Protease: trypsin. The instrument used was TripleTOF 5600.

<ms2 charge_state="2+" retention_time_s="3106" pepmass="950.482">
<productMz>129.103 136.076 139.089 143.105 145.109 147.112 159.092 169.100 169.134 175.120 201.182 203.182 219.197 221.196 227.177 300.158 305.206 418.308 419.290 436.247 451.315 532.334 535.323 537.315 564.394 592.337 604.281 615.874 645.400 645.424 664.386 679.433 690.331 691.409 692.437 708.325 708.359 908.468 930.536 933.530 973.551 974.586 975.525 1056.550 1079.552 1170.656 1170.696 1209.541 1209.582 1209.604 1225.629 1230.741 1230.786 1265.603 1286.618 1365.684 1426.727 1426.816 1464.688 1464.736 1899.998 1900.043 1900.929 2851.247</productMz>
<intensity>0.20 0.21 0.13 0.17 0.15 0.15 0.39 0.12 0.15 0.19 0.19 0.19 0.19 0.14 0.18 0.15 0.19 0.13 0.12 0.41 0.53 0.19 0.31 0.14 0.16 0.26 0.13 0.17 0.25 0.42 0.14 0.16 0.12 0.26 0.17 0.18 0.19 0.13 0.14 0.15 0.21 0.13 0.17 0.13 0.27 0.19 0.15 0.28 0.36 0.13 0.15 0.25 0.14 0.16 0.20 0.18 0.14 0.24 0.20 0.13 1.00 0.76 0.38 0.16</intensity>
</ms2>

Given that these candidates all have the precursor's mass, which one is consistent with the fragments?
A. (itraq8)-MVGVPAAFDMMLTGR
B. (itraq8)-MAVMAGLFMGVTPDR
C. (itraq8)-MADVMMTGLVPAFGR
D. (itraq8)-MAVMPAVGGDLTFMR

A
Matched b and y ions stand at 10 for A, 3 for B, 3 for C and 3 for D.

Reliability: 90%
Ion assignments:
- 175.12: y1
- 436.25: b1
- 535.32: b2
- 592.34: b3
- 690.33: y6-H2O
- 691.41: b4
- 708.36: y6
- 930.54: b7
- 1209.58: y11
- 1365.68: y13
- 1464.74: y14